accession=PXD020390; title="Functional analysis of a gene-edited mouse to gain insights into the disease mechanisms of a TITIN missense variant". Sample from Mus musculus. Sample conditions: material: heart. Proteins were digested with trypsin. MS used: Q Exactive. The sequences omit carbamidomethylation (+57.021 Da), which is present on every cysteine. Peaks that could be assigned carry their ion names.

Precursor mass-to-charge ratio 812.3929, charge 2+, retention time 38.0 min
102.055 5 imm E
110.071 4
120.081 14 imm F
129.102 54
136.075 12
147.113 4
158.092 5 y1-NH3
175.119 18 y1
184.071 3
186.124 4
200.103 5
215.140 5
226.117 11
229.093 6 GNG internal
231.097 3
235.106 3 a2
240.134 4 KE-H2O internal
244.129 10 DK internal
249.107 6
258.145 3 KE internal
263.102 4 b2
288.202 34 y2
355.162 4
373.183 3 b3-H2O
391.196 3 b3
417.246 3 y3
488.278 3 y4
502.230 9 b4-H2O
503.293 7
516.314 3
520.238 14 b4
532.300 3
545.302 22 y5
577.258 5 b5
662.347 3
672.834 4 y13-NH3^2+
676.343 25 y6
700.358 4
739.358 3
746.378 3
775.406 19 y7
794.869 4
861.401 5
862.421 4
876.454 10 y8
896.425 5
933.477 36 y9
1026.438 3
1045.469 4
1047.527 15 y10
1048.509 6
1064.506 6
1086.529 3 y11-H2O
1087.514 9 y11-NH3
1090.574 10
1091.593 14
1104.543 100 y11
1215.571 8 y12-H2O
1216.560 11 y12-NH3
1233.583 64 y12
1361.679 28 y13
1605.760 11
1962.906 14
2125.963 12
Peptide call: FDKEGNGTVMGAELR (0.90); FDKEGNGTVMGAEIR (0.10)
These differ only by I and L, which have the same mass.
Chemical formula: C68H110N20O24S
Monoisotopic mass: 1622.7723 Da
Precursor mass error: -0.6 ppm
Bond coverage: 13 of 14
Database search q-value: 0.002
Neutral mass: 1622.771 Da